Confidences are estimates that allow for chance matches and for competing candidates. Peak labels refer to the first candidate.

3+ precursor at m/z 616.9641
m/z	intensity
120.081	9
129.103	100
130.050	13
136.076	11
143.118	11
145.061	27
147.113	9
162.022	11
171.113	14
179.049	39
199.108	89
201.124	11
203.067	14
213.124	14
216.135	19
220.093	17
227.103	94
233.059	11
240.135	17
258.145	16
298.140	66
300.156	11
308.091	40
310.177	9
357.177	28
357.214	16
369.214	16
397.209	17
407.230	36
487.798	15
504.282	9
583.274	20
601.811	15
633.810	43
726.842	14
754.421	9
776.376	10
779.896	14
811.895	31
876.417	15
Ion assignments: y2 220.093, y11 2+ 633.810, y13 2+ 726.842, y14 2+ 776.376, y15 2+ 811.895, y16 2+ 876.417, b2 227.103, b3 298.140, b4 397.209, b6 583.274, y2-NH3 203.067, y11-CH4SO 2+ 601.811, y15-CH4SO 2+ 779.896, a2 199.108, a4 369.214, internal AV-CO 143.118, internal AV 171.113, internal SK 216.135, internal EAV 300.156, internal AVAD 357.177
Candidate sequences:
  PEAVADVRQSVDM(+15.99)SKNS	probable, 90%
Theoretical neutral mass: 1847.8683 Da
Mass error: +1.2 ppm
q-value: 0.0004
From protein: Adrenodoxin, mitochondrial (Fdx1, P46656)
Location: 172-188
Organism: Mus musculus
Order not shown by the fragments: A5-D6, V7-K15, N16-S17

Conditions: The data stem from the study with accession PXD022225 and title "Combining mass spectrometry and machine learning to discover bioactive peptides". The material is from Mus musculus. Proteolytic digestion was not part of the sample preparation. These are HCD spectra.